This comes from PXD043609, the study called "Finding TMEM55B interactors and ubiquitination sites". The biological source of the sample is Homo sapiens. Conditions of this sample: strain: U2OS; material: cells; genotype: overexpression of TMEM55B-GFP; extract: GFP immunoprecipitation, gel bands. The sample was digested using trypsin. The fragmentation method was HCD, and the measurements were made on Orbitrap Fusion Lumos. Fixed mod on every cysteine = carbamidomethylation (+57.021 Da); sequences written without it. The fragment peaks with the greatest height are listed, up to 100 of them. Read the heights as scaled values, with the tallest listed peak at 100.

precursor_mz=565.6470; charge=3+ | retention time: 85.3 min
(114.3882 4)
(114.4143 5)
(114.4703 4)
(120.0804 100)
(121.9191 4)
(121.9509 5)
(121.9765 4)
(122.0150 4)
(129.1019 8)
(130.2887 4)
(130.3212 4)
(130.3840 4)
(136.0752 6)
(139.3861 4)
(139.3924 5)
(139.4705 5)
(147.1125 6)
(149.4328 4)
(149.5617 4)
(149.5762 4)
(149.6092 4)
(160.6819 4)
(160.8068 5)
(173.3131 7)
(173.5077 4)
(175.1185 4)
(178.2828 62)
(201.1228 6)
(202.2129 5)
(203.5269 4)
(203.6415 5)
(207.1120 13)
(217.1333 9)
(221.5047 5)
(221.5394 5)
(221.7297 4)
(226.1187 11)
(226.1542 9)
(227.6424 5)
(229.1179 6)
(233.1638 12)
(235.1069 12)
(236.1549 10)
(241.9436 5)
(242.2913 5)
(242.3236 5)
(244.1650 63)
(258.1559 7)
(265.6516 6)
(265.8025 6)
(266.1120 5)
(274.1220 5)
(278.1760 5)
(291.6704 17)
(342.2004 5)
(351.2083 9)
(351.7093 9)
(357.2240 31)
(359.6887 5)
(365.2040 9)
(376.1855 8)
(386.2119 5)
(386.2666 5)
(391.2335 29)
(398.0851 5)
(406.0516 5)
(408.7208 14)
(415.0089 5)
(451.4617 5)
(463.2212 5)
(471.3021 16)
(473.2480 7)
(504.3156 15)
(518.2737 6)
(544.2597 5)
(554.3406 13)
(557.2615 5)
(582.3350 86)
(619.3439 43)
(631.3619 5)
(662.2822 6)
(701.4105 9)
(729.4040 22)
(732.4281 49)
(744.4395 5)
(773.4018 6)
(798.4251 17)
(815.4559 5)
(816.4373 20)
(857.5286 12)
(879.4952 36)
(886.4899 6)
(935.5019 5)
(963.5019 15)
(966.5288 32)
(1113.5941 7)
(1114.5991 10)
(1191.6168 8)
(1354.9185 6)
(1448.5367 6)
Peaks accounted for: 120.08: immonium F, 129.10: y1-H2O, 147.11: y1, 201.12: int(LD-CO), 207.11: int(FS-CO), 226.12: int(PQ), 226.15: y2-H2O, 227.64: b4^2+, 229.12: int(LD), 235.11: int(FS), 244.17: y2, 258.16: b2, 291.67: b5^2+, 342.20: int(LDI), 357.22: b3, 365.20: b6^2+, 376.19: int(FLD), 391.23: y3, 408.72: b7^2+, 463.22: int(SFLD), 473.25: b8-H2O^2+, 504.32: y4, 554.34: a5, 582.34: b5, 619.34: y5, 701.41: a6, 729.40: b6, 732.43: y6, 798.43: b7-H2O, 816.44: b7, 879.50: y7, 935.50: a8, 963.50: b8, 966.53: y8, 1113.59: y9, 1191.62: b10
Top candidate: TRVPQFSFLDIFPK, confident, 99%
Formula: C82H123N19O20
Theoretical neutral mass: 1693.9192 Da
Precursor error: -0.0 ppm
Cleavages seen: 12 of 13
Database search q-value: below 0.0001
Source protein: E3 ubiquitin-protein ligase RNF213 (RNF213, Q63HN8)
Taxon: Homo sapiens
Measured neutral mass: 1693.919 Da
Order not shown by the fragments: T1-R2